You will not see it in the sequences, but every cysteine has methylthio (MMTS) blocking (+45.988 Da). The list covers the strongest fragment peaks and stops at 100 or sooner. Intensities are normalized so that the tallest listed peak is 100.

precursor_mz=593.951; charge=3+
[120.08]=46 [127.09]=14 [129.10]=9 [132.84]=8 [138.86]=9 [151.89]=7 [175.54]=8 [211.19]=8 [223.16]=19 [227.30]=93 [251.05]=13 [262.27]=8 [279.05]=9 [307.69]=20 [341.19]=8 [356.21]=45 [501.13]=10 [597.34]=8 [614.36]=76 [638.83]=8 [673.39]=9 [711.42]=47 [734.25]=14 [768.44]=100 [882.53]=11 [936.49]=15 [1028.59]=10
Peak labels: 120.08 is immonium F, 251.05 is a2, 279.05 is b2, 307.69 is y6²⁺, 356.21 is y7²⁺, 597.34 is y6-NH3, 614.36 is y6, 711.42 is y7, 734.25 is b7-H2O, 768.44 is y8, 1028.59 is y10
Proposed peptides:
#1 CEDSGLTFIGPPASAIR (confidence 90%)
Chemical formula: C76H122N20O25S2; Theoretical neutral mass: 1778.8331 Da; Intensity explained: 61%; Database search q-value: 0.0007; Precursor neutral mass: 1778.831 Da; Termini: one end was not made by the enzyme

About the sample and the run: Sample species: Arabidopsis thaliana. Seedlings in ½ MS or nitrogen-free ½ MS overnight, 50 µM biotin 1 h; streptavidin pull-down, on-bead trypsin digestion; nanoLC C18 120 min gradient, Orbitrap Exploris 480 DDA with FAIMS (CV −45/−60/−75 V). Sample details: strain: Col-0; material: seedlings, 7-day-old; extract: streptavidin pull-down of biotinylated proteins, on-bead trypsin digest. Protein digestion was performed with trypsin. Mass spectrometer Orbitrap Exploris 480, fragmentation HCD.